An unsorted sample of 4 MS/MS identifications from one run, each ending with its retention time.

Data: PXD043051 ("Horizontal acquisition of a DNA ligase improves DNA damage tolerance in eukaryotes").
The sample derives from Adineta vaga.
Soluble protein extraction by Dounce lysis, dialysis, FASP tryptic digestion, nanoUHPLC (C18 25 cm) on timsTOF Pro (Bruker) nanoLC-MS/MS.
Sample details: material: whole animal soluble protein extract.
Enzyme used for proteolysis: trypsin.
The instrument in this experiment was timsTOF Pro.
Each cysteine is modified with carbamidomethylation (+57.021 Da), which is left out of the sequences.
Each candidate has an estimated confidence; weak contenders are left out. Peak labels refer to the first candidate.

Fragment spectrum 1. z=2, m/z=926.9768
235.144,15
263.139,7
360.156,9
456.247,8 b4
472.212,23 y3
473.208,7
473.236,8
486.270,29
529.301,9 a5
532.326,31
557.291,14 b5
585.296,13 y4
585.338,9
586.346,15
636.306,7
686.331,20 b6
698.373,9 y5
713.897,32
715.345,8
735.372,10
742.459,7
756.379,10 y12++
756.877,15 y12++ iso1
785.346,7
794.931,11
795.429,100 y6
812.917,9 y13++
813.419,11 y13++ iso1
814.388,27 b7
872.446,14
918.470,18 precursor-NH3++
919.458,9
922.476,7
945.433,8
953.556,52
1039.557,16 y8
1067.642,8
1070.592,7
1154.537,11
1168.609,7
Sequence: LDLNTEQLMPLLHCR - probable, 85%; or LDLNTEQLMPLIHCR - outside chance, 15%
Mass alone cannot separate the I and L versions.
tR = 96.3 min

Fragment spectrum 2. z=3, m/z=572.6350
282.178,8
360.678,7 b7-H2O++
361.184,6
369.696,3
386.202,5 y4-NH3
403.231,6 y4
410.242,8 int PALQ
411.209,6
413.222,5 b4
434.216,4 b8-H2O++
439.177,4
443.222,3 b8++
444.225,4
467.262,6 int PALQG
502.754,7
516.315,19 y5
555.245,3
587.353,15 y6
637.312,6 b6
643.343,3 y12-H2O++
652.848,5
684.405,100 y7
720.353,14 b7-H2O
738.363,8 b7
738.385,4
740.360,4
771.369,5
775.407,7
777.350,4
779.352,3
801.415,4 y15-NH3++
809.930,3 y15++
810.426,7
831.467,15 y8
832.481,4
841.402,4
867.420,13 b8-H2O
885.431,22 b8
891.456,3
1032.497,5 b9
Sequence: PALMHSTFFPALQGAK - secure, 99%
tR = 60.0 min

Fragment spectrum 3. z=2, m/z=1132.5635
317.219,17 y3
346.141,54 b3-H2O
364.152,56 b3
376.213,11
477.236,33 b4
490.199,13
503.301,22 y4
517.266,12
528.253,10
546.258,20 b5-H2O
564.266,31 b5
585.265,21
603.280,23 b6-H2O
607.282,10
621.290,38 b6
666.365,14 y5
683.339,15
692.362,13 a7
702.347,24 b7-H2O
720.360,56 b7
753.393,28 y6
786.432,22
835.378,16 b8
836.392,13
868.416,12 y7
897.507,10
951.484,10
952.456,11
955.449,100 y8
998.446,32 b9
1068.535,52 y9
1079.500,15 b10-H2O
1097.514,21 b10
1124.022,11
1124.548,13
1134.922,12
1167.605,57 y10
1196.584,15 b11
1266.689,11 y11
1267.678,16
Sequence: N(deam)TFLSGVDYVVISDSYWLGK - secure, 99%
tR = 98.1 min

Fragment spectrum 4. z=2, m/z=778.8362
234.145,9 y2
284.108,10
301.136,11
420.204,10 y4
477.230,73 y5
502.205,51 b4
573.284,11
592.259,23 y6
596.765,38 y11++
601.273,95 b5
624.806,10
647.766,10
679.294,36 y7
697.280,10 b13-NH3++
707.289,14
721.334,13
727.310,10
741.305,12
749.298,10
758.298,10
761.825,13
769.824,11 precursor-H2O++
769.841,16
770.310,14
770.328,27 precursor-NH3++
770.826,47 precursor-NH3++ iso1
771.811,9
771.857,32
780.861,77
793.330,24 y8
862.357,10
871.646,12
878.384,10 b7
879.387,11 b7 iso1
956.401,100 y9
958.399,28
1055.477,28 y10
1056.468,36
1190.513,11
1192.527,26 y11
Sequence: SNYHVYNSN(deam)GGESK - secure, 99%
tR = 10.6 min